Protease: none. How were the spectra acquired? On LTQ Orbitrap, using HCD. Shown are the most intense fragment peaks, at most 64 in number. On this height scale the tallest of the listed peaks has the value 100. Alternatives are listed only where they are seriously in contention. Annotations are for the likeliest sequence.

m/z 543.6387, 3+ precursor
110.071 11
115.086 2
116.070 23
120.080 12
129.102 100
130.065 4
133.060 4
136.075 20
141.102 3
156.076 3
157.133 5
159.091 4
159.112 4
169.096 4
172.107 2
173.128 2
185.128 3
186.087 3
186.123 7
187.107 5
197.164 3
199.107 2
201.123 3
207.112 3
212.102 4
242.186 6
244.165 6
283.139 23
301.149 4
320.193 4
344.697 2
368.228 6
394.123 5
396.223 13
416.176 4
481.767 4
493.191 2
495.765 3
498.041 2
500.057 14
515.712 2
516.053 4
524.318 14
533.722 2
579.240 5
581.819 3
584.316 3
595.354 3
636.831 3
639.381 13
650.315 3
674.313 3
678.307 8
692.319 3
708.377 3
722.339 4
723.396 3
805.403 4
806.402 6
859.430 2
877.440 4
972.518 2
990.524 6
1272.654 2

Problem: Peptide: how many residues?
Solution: 15 residues in total.

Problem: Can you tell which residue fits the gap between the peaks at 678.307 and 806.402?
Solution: A difference of 128.095 is observed; it matches lysine (K), residue mass 128.095.

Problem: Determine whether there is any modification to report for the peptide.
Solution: No, there is none to report.

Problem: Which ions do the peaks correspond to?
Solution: y1 116.070, immonium Y 136.075, b2-17 169.096, b2 186.123, y2 244.165, b3-18 283.139, b3 301.149, y6^2+ 320.193, int. DDY 394.123, int. LPGQ 396.223, b4 416.176, int. DDYV 493.191, b9^2+ 495.765, int. PGQLK 524.318, b5 579.240, b12^2+ 636.831, y6 639.381, a6 650.315, b6 678.307, b7 806.402, b8-18 859.430, b8 877.440, b9-18 972.518, b9 990.524, b12 1272.654

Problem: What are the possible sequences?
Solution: GKDDYVKALPGQLKP, probability 0.99

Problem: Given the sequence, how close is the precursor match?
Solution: Compared with the calculated m/z (543.6384), the error amounts to +0.6 ppm.

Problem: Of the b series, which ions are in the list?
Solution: b2, b3, b4, b5, b6, b7, b8, b9 and b12.

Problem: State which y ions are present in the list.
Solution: y1, y2 and y6.

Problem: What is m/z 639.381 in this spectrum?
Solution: The ion y6 gives the peak at m/z 639.381; it corresponds to the last 6 residues (PGQLKP), charge 1+.